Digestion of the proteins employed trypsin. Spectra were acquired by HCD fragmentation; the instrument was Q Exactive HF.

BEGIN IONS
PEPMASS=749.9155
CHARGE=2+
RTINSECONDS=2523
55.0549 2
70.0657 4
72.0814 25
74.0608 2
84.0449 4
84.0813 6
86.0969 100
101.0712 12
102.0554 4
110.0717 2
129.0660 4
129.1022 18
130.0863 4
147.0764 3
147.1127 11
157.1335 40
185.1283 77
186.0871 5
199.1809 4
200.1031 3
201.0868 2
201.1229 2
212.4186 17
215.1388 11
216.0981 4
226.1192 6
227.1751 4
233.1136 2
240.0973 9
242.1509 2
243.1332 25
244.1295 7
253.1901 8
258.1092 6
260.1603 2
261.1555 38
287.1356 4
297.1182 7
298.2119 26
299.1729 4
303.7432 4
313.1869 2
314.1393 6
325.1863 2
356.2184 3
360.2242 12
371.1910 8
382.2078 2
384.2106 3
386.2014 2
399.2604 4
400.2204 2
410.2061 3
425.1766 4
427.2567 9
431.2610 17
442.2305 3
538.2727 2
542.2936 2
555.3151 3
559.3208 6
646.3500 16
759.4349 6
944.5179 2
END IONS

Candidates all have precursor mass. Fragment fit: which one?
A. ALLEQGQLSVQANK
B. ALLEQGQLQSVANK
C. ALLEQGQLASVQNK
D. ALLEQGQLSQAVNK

ALLEQGQLSQAVNK, listed as D.

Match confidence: 99%
Assigned peaks: {"86.0969": "L/I immonium", "185.1283": "b2", "157.1335": "a2", "261.1555": "y2", "298.2119": "b3", "243.1332": "int(LE)", "72.0814": "V immonium", "129.1022": "y1-H2O", "431.2610": "y4", "646.3500": "y6", "360.2242": "y3", "101.0712": "Q immonium", "147.1127": "y1", "215.1388": "int(LE-CO)", "427.2567": "b4", "240.0973": "int(EQ-H2O)", "371.1910": "int(LEQ)", "244.1295": "y2-NH3", "84.0813": "K-NH3 immonium", "258.1092": "int(EQ)", "559.3208": "y5", "759.4349": "y7", "186.0871": "int(QG)", "216.0981": "int(SQ)", "287.1356": "int(SQA)", "84.0449": "E-H2O immonium", "227.1751": "int(LL)", "199.1809": "int(LL-CO)", "130.0863": "y1-NH3", "299.1729": "int(GQL)", "399.2604": "a4", "102.0554": "E immonium", "356.2184": "int(LLE)", "555.3151": "b5", "200.1031": "int(QA)", "386.2014": "int(GQLS)", "400.2204": "int(LSQA)", "944.5179": "y9", "542.2936": "y5-NH3", "201.1229": "int(LS)", "242.1509": "int(QL)"}